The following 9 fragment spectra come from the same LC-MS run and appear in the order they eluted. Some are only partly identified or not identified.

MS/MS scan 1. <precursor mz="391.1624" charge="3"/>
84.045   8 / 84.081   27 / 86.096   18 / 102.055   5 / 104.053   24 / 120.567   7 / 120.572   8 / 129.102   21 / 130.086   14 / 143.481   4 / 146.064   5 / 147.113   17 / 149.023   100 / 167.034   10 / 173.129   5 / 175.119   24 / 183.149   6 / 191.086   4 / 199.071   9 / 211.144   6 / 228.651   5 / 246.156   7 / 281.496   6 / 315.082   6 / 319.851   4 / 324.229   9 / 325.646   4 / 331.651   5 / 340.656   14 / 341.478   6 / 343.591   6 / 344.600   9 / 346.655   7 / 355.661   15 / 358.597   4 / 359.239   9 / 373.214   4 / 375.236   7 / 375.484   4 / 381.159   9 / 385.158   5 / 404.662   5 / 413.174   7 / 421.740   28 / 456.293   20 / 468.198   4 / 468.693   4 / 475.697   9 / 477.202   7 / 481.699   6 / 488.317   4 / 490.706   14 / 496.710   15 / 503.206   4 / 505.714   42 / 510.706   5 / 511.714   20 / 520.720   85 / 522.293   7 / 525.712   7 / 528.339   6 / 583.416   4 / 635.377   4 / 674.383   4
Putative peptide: MSQDESPLAR with a calcium ion in place of two protons (+37.947 Da); the site is not settled, probability 0.90
Taxon: Caenorhabditis elegans
Interpreted peaks:
84.045   8 "Imm-E-H2O" / 84.081   27 "none" / 86.096   18 "Imm-L/I" / 102.055   5 "Imm-E" / 104.053   24 "Imm-M" / 120.567   7 "none" / 120.572   8 "none" / 129.102   21 "none" / 130.086   14 "none" / 143.481   4 "none" / 146.064   5 "none" / 147.113   17 "none" / 149.023   100 "none" / 167.034   10 "none" / 173.129   5 "none" / 175.119   24 "y1" / 183.149   6 "none" / 191.086   4 "a2" / 199.071   9 "none" / 211.144   6 "none" / 228.651   5 "y4++" / 246.156   7 "y2" / 281.496   6 "none" / 315.082   6 "none" / 319.851   4 "none" / 324.229   9 "none" / 325.646   4 "none" / 331.651   5 "none" / 340.656   14 "none" / 341.478   6 "none" / 343.591   6 "none" / 344.600   9 "none" / 346.655   7 "none" / 355.661   15 "none" / 358.597   4 "none" / 359.239   9 "y3" / 373.214   4 "none" / 375.236   7 "none" / 375.484   4 "none" / 381.159   9 "none" / 385.158   5 "prec-H2O+++" / 404.662   5 "y7-NH3++" / 413.174   7 "y7++" / 421.740   28 "none" / 456.293   20 "y4" / 468.198   4 "y8-H2O++" / 468.693   4 "y8-NH3++" / 475.697   9 "none" / 477.202   7 "y8++" / 481.699   6 "none" / 488.317   4 "none" / 490.706   14 "none" / 496.710   15 "none" / 503.206   4 "none" / 505.714   42 "none" / 510.706   5 "none" / 511.714   20 "y9-H2O++" / 520.720   85 "y9++" / 522.293   7 "none" / 525.712   7 "none" / 528.339   6 "none" / 583.416   4 "none" / 635.377   4 "none" / 674.383   4 "none"

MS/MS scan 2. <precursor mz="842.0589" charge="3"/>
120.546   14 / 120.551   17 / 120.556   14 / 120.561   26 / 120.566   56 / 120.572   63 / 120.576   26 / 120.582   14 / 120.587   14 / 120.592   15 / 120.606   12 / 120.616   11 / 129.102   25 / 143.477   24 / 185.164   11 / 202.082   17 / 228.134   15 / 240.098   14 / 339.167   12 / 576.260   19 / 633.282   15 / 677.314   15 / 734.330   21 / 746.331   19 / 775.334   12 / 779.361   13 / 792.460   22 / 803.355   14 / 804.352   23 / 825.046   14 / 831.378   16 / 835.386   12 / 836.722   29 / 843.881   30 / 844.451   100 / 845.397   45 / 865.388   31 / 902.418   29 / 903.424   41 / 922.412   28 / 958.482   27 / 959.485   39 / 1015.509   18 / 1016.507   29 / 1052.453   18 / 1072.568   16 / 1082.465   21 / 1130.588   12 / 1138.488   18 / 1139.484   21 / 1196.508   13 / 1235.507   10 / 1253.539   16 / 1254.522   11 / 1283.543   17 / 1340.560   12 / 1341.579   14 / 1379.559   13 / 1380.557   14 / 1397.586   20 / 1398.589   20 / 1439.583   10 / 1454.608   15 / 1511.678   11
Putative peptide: SKDSNDVVILNSNSESTTGEE[Carbamidomethyl]NK, probability 0.20; or SKDSNDVVILNSNSESTTGE[Carbamidomethyl]ENK, probability 0.20; or anything else, probability 0.60
The peaks do not settle the modification site.
Interpreted peaks for the leading candidate:
120.546   14 "none" / 120.551   17 "none" / 120.556   14 "none" / 120.561   26 "none" / 120.566   56 "none" / 120.572   63 "none" / 120.576   26 "none" / 120.582   14 "none" / 120.587   14 "none" / 120.592   15 "none" / 120.606   12 "none" / 120.616   11 "none" / 129.102   25 "y1-H2O" / 143.477   24 "none" / 185.164   11 "none" / 202.082   17 "none" / 228.134   15 "none" / 240.098   14 "none" / 339.167   12 "none" / 576.260   19 "y4" / 633.282   15 "y5" / 677.314   15 "none" / 734.330   21 "y6" / 746.331   19 "b7" / 775.334   12 "y14-NH3++" / 779.361   13 "none" / 792.460   22 "none" / 803.355   14 "none" / 804.352   23 "none" / 825.046   14 "none" / 831.378   16 "y15-H2O++" / 835.386   12 "y7" / 836.722   29 "none" / 843.881   30 "none" / 844.451   100 "none" / 845.397   45 "b8" / 865.388   31 "none" / 902.418   29 "none" / 903.424   41 "none" / 922.412   28 "y8" / 958.482   27 "b9" / 959.485   39 "none" / 1015.509   18 "none" / 1016.507   29 "none" / 1052.453   18 "none" / 1072.568   16 "none" / 1082.465   21 "none" / 1130.588   12 "none" / 1138.488   18 "y10" / 1139.484   21 "y10 M+1" / 1196.508   13 "none" / 1235.507   10 "y11-NH3" / 1253.539   16 "none" / 1254.522   11 "none" / 1283.543   17 "none" / 1340.560   12 "none" / 1341.579   14 "none" / 1379.559   13 "none" / 1380.557   14 "none" / 1397.586   20 "none" / 1398.589   20 "none" / 1439.583   10 "none" / 1454.608   15 "none" / 1511.678   11 "none"

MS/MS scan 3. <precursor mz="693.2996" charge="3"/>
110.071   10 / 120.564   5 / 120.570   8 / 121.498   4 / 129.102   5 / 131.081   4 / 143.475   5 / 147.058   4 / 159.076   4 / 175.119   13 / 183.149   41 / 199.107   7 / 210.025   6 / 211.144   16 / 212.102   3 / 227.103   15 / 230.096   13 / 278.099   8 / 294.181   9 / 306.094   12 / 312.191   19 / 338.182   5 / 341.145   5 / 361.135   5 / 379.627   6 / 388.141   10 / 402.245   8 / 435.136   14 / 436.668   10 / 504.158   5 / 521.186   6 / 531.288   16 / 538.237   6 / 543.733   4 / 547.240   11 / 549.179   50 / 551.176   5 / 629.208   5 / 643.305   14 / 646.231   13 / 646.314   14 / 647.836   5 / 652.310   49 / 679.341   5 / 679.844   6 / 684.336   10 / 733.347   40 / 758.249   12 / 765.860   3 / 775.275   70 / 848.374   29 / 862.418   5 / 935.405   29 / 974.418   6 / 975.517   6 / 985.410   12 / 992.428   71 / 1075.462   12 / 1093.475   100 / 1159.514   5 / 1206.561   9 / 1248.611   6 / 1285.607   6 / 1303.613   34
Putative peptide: C[Propionamide]MENPEPITGSDSDENLR, probability 0.75; or anything else, probability 0.25
Interpreted peaks:
110.071   10 "none" / 120.564   5 "none" / 120.570   8 "none" / 121.498   4 "none" / 129.102   5 "none" / 131.081   4 "int. TG-CO" / 143.475   5 "none" / 147.058   4 "a1" / 159.076   4 "int. TG" / 175.119   13 "y1" / 183.149   41 "int. PI-CO" / 199.107   7 "int. PE-CO" / 210.025   6 "none" / 211.144   16 "int. PI" / 212.102   3 "int. NP" / 227.103   15 "int. PE" / 230.096   13 "none" / 278.099   8 "a2" / 294.181   9 "int. PIT-H2O" / 306.094   12 "b2" / 312.191   19 "int. PIT" / 338.182   5 "none" / 341.145   5 "int. ENP" / 361.135   5 "int. TGSD" / 379.627   6 "none" / 388.141   10 "none" / 402.245   8 "y3" / 435.136   14 "b3" / 436.668   10 "none" / 504.158   5 "none" / 521.186   6 "a4" / 531.288   16 "y4" / 538.237   6 "y10-H2O++" / 543.733   4 "none" / 547.240   11 "y10++" / 549.179   50 "b4" / 551.176   5 "none" / 629.208   5 "b5-NH3" / 643.305   14 "y12-H2O++" / 646.231   13 "b5" / 646.314   14 "y5" / 647.836   5 "none" / 652.310   49 "y12++" / 679.341   5 "none" / 679.844   6 "none" / 684.336   10 "none" / 733.347   40 "y6" / 758.249   12 "b6-NH3" / 765.860   3 "none" / 775.275   70 "b6" / 848.374   29 "y7" / 862.418   5 "none" / 935.405   29 "y8" / 974.418   6 "y9-H2O" / 975.517   6 "none" / 985.410   12 "b8" / 992.428   71 "y9" / 1075.462   12 "y10-H2O" / 1093.475   100 "y10" / 1159.514   5 "none" / 1206.561   9 "y11" / 1248.611   6 "none" / 1285.607   6 "y12-H2O" / 1303.613   34 "y12"

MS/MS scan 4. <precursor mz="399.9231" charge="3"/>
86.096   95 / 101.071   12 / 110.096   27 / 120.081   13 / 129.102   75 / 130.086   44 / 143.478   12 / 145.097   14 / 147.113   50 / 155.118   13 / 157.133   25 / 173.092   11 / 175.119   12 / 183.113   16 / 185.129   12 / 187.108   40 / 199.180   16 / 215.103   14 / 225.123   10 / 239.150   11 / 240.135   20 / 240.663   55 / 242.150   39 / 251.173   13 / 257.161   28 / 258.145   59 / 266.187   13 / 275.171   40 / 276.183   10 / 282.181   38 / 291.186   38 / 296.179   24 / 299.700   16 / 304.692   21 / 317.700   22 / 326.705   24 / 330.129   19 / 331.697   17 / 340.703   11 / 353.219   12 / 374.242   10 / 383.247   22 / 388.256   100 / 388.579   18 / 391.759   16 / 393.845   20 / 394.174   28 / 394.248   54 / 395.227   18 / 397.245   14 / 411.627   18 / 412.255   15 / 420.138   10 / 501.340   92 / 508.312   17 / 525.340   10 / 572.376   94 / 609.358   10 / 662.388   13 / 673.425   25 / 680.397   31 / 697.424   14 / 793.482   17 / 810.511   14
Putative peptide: [Delta:H(2)C(2)]-KKELTALLQK, probability 0.90
Error: -1.5 ppm; Explained intensity: 64%; Backbone bonds with an ion: 8 of 9; Taxon: Caenorhabditis elegans; Order not fixed by the main ion series: K2-E3
Interpreted peaks:
86.096   95 "Imm-L/I" / 101.071   12 "Imm-Q" / 110.096   27 "none" / 120.081   13 "none" / 129.102   75 "y1-H2O" / 130.086   44 "y1-NH3" / 143.478   12 "none" / 145.097   14 "int. TA-CO" / 147.113   50 "y1" / 155.118   13 "b1" / 157.133   25 "int. AL-CO" / 173.092   11 "int. TA" / 175.119   12 "none" / 183.113   16 "none" / 185.129   12 "int. AL" / 187.108   40 "none" / 199.180   16 "none" / 215.103   14 "none" / 225.123   10 "none" / 239.150   11 "none" / 240.135   20 "none" / 240.663   55 "none" / 242.150   39 "int. LQ" / 251.173   13 "y4++" / 257.161   28 "y2-H2O" / 258.145   59 "y2-NH3" / 266.187   13 "b2-NH3" / 275.171   40 "y2" / 276.183   10 "none" / 282.181   38 "none" / 291.186   38 "none" / 296.179   24 "none" / 299.700   16 "none" / 304.692   21 "b5-H2O++" / 317.700   22 "none" / 326.705   24 "none" / 330.129   19 "none" / 331.697   17 "none" / 340.703   11 "b6-NH3++" / 353.219   12 "none" / 374.242   10 "none" / 383.247   22 "none" / 388.256   100 "y3" / 388.579   18 "none" / 391.759   16 "none" / 393.845   20 "none" / 394.174   28 "none" / 394.248   54 "prec-NH3+++" / 395.227   18 "b3-NH3" / 397.245   14 "b7-NH3++" / 411.627   18 "none" / 412.255   15 "b3" / 420.138   10 "none" / 501.340   92 "y4" / 508.312   17 "b4-NH3" / 525.340   10 "b4" / 572.376   94 "y5" / 609.358   10 "b5-NH3" / 662.388   13 "none" / 673.425   25 "y6" / 680.397   31 "b6-NH3" / 697.424   14 "b6" / 793.482   17 "b7-NH3" / 810.511   14 "b7"

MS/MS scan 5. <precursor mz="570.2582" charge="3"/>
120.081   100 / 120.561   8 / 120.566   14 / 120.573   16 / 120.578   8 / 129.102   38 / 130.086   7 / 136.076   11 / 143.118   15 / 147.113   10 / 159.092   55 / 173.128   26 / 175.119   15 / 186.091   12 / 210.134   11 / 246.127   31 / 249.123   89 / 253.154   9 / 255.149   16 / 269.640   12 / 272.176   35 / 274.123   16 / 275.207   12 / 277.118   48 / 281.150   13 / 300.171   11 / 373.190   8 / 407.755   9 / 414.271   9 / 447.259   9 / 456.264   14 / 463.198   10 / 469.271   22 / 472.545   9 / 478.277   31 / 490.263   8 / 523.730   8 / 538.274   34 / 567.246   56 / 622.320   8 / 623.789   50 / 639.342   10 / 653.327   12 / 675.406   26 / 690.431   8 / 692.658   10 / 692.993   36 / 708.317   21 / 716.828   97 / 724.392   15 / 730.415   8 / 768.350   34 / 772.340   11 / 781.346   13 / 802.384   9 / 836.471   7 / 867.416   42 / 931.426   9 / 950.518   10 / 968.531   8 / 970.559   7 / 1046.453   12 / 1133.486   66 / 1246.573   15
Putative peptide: FEWLSDEEAH[Carbamidomethyl]FNK, probability 0.50; or FEWLSDEE[Carbamidomethyl]AHFNK, probability 0.20; or anything else, probability 0.30
The peaks do not settle the modification site.
Interpreted peaks for the leading candidate:
120.081   100 "Imm-F" / 120.561   8 "none" / 120.566   14 "none" / 120.573   16 "none" / 120.578   8 "none" / 129.102   38 "y1-H2O" / 130.086   7 "y1-NH3" / 136.076   11 "none" / 143.118   15 "none" / 147.113   10 "y1" / 159.092   55 "Imm-W" / 173.128   26 "none" / 175.119   15 "none" / 186.091   12 "none" / 210.134   11 "none" / 246.127   31 "none" / 249.123   89 "a2" / 253.154   9 "none" / 255.149   16 "none" / 269.640   12 "none" / 272.176   35 "int. WL-CO" / 274.123   16 "none" / 275.207   12 "none" / 277.118   48 "b2" / 281.150   13 "none" / 300.171   11 "int. WL" / 373.190   8 "none" / 407.755   9 "none" / 414.271   9 "none" / 447.259   9 "none" / 456.264   14 "none" / 463.198   10 "b3" / 469.271   22 "none" / 472.545   9 "none" / 478.277   31 "none" / 490.263   8 "none" / 523.730   8 "y8++" / 538.274   34 "none" / 567.246   56 "y9++" / 622.320   8 "none" / 623.789   50 "y10++" / 639.342   10 "none" / 653.327   12 "none" / 675.406   26 "none" / 690.431   8 "none" / 692.658   10 "none" / 692.993   36 "none" / 708.317   21 "y11-NH3++" / 716.828   97 "y11++" / 724.392   15 "none" / 730.415   8 "none" / 768.350   34 "none" / 772.340   11 "y12-H2O++" / 781.346   13 "y12++" / 802.384   9 "y6" / 836.471   7 "none" / 867.416   42 "none" / 931.426   9 "y7" / 950.518   10 "none" / 968.531   8 "none" / 970.559   7 "none" / 1046.453   12 "y8" / 1133.486   66 "y9" / 1246.573   15 "y10"

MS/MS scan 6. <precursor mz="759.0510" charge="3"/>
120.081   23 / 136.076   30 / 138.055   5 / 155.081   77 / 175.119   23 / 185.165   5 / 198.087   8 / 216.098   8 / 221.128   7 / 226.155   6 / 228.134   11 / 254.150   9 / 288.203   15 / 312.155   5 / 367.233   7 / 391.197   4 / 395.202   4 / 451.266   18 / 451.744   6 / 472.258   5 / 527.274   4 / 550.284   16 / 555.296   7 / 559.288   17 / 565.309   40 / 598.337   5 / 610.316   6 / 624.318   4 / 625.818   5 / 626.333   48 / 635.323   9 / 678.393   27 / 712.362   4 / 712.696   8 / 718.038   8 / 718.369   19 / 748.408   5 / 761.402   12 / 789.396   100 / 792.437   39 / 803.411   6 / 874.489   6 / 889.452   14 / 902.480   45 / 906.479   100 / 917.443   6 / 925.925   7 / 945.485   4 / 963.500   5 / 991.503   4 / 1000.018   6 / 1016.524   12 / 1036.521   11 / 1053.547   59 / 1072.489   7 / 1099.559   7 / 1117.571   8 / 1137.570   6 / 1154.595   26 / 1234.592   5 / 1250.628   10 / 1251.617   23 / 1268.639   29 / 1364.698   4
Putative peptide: [Carbamidomethyl]-AMVIGMAYLNTFNNLNYLR, probability 0.45; or AMVIGM[Carbamidomethyl]AYLNTFNNLNYLR, probability 0.05; or AM[Carbamidomethyl]VIGMAYLNTFNNLNYLR, probability 0.05; or anything else, probability 0.45
The peaks do not settle the modification site.
Interpreted peaks for the leading candidate:
120.081   23 "Imm-F" / 136.076   30 "Imm-Y" / 138.055   5 "none" / 155.081   77 "none" / 175.119   23 "y1" / 185.165   5 "none" / 198.087   8 "int. NT-H2O" / 216.098   8 "int. NT" / 221.128   7 "none" / 226.155   6 "none" / 228.134   11 "int. LN" / 254.150   9 "none" / 288.203   15 "y2" / 312.155   5 "none" / 367.233   7 "none" / 391.197   4 "int. YLN" / 395.202   4 "none" / 451.266   18 "y3" / 451.744   6 "none" / 472.258   5 "b4" / 527.274   4 "y8++" / 550.284   16 "none" / 555.296   7 "none" / 559.288   17 "none" / 565.309   40 "y4" / 598.337   5 "none" / 610.316   6 "none" / 624.318   4 "none" / 625.818   5 "y10-H2O++" / 626.333   48 "none" / 635.323   9 "none" / 678.393   27 "y5" / 712.362   4 "none" / 712.696   8 "none" / 718.038   8 "none" / 718.369   19 "none" / 748.408   5 "none" / 761.402   12 "none" / 789.396   100 "none" / 792.437   39 "y6" / 803.411   6 "none" / 874.489   6 "none" / 889.452   14 "y7-NH3" / 902.480   45 "none" / 906.479   100 "y7" / 917.443   6 "none" / 925.925   7 "none" / 945.485   4 "none" / 963.500   5 "none" / 991.503   4 "none" / 1000.018   6 "y17-NH3++" / 1016.524   12 "none" / 1036.521   11 "y8-NH3" / 1053.547   59 "y8" / 1072.489   7 "none" / 1099.559   7 "none" / 1117.571   8 "none" / 1137.570   6 "y9-NH3" / 1154.595   26 "y9" / 1234.592   5 "none" / 1250.628   10 "y10-H2O" / 1251.617   23 "y10-NH3" / 1268.639   29 "y10" / 1364.698   4 "y11-NH3"

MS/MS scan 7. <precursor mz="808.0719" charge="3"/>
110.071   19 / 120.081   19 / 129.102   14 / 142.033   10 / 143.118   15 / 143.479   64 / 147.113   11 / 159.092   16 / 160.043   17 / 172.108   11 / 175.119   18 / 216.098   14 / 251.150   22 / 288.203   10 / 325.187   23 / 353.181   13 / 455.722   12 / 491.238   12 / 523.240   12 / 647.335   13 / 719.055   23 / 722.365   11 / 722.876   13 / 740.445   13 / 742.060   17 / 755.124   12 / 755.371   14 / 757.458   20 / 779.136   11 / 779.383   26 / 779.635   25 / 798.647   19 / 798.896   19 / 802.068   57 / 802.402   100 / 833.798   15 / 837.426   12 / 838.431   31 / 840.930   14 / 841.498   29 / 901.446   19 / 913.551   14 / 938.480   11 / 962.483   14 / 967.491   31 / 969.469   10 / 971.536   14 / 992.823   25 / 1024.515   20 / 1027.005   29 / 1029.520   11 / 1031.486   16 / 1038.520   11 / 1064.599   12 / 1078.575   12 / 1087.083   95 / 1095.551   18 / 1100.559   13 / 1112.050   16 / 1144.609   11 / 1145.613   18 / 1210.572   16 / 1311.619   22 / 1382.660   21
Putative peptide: QAGIEGWIK[Carbamidomethyl]ATDAWTNYDVVK, probability 0.75; or anything else, probability 0.25
Interpreted peaks:
110.071   19 "none" / 120.081   19 "none" / 129.102   14 "y1-H2O" / 142.033   10 "none" / 143.118   15 "none" / 143.479   64 "none" / 147.113   11 "y1" / 159.092   16 "Imm-W" / 160.043   17 "none" / 172.108   11 "a2" / 175.119   18 "none" / 216.098   14 "none" / 251.150   22 "none" / 288.203   10 "none" / 325.187   23 "none" / 353.181   13 "b4-NH3" / 455.722   12 "none" / 491.238   12 "none" / 523.240   12 "none" / 647.335   13 "none" / 719.055   23 "none" / 722.365   11 "none" / 722.876   13 "none" / 740.445   13 "none" / 742.060   17 "none" / 755.124   12 "none" / 755.371   14 "none" / 757.458   20 "none" / 779.136   11 "none" / 779.383   26 "none" / 779.635   25 "none" / 798.647   19 "none" / 798.896   19 "none" / 802.068   57 "prec-H2O+++" / 802.402   100 "prec-NH3+++" / 833.798   15 "none" / 837.426   12 "b8-H2O" / 838.431   31 "y7" / 840.930   14 "y14++" / 841.498   29 "none" / 901.446   19 "none" / 913.551   14 "none" / 938.480   11 "none" / 962.483   14 "y16++" / 967.491   31 "none" / 969.469   10 "none" / 971.536   14 "none" / 992.823   25 "none" / 1024.515   20 "y8" / 1027.005   29 "y17++" / 1029.520   11 "none" / 1031.486   16 "none" / 1038.520   11 "none" / 1064.599   12 "none" / 1078.575   12 "none" / 1087.083   95 "none" / 1095.551   18 "y9" / 1100.559   13 "none" / 1112.050   16 "y19++" / 1144.609   11 "none" / 1145.613   18 "none" / 1210.572   16 "y10" / 1311.619   22 "y11" / 1382.660   21 "y12"

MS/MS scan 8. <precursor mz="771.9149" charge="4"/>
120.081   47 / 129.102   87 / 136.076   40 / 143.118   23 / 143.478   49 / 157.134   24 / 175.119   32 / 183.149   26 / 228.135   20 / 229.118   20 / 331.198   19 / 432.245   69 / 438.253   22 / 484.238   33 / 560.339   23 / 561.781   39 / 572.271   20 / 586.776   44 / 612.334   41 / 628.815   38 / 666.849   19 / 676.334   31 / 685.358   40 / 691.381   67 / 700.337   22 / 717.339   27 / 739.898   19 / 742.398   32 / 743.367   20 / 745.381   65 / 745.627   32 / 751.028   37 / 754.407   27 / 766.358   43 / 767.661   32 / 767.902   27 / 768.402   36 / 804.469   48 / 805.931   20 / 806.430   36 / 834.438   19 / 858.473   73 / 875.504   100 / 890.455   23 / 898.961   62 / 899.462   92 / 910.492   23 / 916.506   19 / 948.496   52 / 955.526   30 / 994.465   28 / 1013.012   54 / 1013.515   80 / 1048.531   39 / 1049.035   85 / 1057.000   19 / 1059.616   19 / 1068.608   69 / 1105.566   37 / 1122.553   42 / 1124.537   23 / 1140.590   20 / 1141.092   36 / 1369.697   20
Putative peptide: AGIDMTHNRFLILQGEVEAIALMKPTSK at M+1, probability 0.99
Explained intensity: 53%; Backbone bonds with an ion: 14 of 27; Taxon: Caenorhabditis elegans; Order not fixed by the main ion series: A1-F10, L13-Q14, P25-K28
Interpreted peaks:
120.081   47 "Imm-F" / 129.102   87 "y1-H2O" / 136.076   40 "none" / 143.118   23 "none" / 143.478   49 "none" / 157.134   24 "none" / 175.119   32 "none" / 183.149   26 "none" / 228.135   20 "none" / 229.118   20 "none" / 331.198   19 "none" / 432.245   69 "y4" / 438.253   22 "y8++" / 484.238   33 "none" / 560.339   23 "y5" / 561.781   39 "none" / 572.271   20 "b10++" / 586.776   44 "none" / 612.334   41 "none" / 628.815   38 "b11++" / 666.849   19 "none" / 676.334   31 "none" / 685.358   40 "b12++" / 691.381   67 "y6" / 700.337   22 "none" / 717.339   27 "none" / 739.898   19 "none" / 742.398   32 "none" / 743.367   20 "none" / 745.381   65 "none" / 745.627   32 "none" / 751.028   37 "none" / 754.407   27 "none" / 766.358   43 "none" / 767.661   32 "none" / 767.902   27 "none" / 768.402   36 "none" / 804.469   48 "y7" / 805.931   20 "b14++" / 806.430   36 "b14++ M+1" / 834.438   19 "b15++" / 858.473   73 "y8-NH3" / 875.504   100 "y8" / 890.455   23 "b16-NH3++" / 898.961   62 "b16++" / 899.462   92 "b16++ M+1" / 910.492   23 "none" / 916.506   19 "none" / 948.496   52 "b17++" / 955.526   30 "none" / 994.465   28 "none" / 1013.012   54 "b18++" / 1013.515   80 "b18++ M+1" / 1048.531   39 "b19++" / 1049.035   85 "b19++ M+1" / 1057.000   19 "none" / 1059.616   19 "y10" / 1068.608   69 "none" / 1105.566   37 "none" / 1122.553   42 "none" / 1124.537   23 "none" / 1140.590   20 "b21++" / 1141.092   36 "b21++ M+1" / 1369.697   20 "b12"

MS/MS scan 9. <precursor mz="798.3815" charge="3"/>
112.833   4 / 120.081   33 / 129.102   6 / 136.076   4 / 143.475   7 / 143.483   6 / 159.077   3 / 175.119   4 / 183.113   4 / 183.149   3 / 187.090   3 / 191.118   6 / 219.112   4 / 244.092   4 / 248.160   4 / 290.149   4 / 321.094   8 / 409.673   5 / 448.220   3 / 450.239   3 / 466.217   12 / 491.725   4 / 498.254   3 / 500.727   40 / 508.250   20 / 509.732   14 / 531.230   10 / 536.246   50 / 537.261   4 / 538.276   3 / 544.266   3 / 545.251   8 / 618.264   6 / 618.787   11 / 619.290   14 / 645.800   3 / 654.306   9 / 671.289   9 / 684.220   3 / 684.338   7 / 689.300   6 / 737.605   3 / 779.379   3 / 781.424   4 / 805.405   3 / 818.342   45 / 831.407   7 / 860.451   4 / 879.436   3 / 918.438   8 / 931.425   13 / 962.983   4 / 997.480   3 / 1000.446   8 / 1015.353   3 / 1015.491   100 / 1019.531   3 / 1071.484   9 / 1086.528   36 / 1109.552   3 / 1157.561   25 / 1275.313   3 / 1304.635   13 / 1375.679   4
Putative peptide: [Acetyl]-M[Oxidation]MPLSAEISAFAAPSFFSAMTK, probability 0.45; or [Acetyl]-MM[Oxidation]PLSAEISAFAAPSFFSAMTK, probability 0.30; or anything else, probability 0.25
The peaks do not settle the modification site.
Interpreted peaks for the leading candidate:
112.833   4 "none" / 120.081   33 "Imm-F" / 129.102   6 "y1-H2O" / 136.076   4 "none" / 143.475   7 "none" / 143.483   6 "none" / 159.077   3 "int. SA" / 175.119   4 "none" / 183.113   4 "none" / 183.149   3 "none" / 187.090   3 "none" / 191.118   6 "int. AF-CO" / 219.112   4 "int. AF" / 244.092   4 "none" / 248.160   4 "y2" / 290.149   4 "int. AFA" / 321.094   8 "b2" / 409.673   5 "none" / 448.220   3 "none" / 450.239   3 "y4" / 466.217   12 "none" / 491.725   4 "none" / 498.254   3 "int. PLSAE" / 500.727   40 "none" / 508.250   20 "y9++" / 509.732   14 "none" / 531.230   10 "b4" / 536.246   50 "none" / 537.261   4 "none" / 538.276   3 "none" / 544.266   3 "none" / 545.251   8 "none" / 618.264   6 "b5" / 618.787   11 "none" / 619.290   14 "none" / 645.800   3 "none" / 654.306   9 "none" / 671.289   9 "b6-H2O" / 684.220   3 "none" / 684.338   7 "y6" / 689.300   6 "b6" / 737.605   3 "none" / 779.379   3 "none" / 781.424   4 "none" / 805.405   3 "none" / 818.342   45 "b7" / 831.407   7 "y7" / 860.451   4 "none" / 879.436   3 "y17-H2O++" / 918.438   8 "y8" / 931.425   13 "b8" / 962.983   4 "none" / 997.480   3 "y9-H2O" / 1000.446   8 "b9-H2O" / 1015.353   3 "none" / 1015.491   100 "y9" / 1019.531   3 "none" / 1071.484   9 "b10-H2O" / 1086.528   36 "y10" / 1109.552   3 "none" / 1157.561   25 "y11" / 1275.313   3 "none" / 1304.635   13 "y12" / 1375.679   4 "y13"

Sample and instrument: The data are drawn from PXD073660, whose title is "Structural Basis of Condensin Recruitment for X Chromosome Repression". Sample from Caenorhabditis elegans. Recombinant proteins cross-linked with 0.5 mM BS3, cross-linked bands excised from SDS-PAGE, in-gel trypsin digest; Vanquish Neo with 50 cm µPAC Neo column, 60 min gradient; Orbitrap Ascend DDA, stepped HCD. Experimental condition: treatment: BS3 cross-linking; dose: 0.5 mM BS3; extract: in-gel trypsin digest of cross-linked bands. Proteins were cut into peptides with trypsin. Spectra from Orbitrap Ascend.